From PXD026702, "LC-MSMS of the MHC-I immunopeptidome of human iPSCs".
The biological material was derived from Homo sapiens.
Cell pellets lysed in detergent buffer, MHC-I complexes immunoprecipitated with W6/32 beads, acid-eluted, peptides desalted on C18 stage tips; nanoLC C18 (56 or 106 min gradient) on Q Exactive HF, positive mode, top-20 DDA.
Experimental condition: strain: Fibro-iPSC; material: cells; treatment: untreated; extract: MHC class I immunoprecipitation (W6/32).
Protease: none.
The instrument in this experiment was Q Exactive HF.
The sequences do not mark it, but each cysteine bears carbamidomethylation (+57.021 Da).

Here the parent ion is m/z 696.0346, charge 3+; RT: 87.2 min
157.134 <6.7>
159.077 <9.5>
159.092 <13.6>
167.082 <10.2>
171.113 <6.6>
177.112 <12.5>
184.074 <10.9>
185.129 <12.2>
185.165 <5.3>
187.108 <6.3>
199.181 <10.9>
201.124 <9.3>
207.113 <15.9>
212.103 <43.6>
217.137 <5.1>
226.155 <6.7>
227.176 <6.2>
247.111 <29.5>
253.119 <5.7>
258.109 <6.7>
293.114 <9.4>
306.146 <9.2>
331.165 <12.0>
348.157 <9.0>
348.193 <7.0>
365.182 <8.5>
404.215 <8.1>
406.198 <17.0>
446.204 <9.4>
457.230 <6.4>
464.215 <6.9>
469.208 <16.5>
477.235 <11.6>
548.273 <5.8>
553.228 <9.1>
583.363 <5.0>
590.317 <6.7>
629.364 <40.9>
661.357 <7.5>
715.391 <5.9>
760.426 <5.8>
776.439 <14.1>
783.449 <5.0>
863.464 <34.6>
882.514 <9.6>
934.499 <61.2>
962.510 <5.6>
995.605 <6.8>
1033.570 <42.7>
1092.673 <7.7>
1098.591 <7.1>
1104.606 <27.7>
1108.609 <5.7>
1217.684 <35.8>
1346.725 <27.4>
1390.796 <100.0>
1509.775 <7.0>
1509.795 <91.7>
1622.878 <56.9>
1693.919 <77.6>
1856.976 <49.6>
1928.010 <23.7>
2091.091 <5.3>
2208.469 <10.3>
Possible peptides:
  GTAYAIYELAVASFPKKQE - 99%
Modifications: none
Formula: C97H148N22O29
Precursor error: +1.8 ppm
Backbone bonds with an ion: 14 of 18
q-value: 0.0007
From protein: Cytochrome c oxidase subunit 7A2, mitochondrial (COX7A2, P14406)
Species: Homo sapiens
Annotation:
157.134,internal AI-CO
159.077,b2
171.113,internal AV
185.129,internal AI
212.103,b3-H2O
226.155,internal PK
258.109,y2-H2O
293.114,internal YE
306.146,internal AYA
348.193,internal YAI
404.215,y3
406.198,internal IYE
446.204,b5-H2O
464.215,b5
477.235,internal AIYE
629.364,y5
776.439,y6
863.464,y7
934.499,y8
1033.570,y9
1104.606,y10
1217.684,y11
1346.725,y12
1509.795,y13
1622.878,y14
1693.919,y15
1856.976,y16
1928.010,y17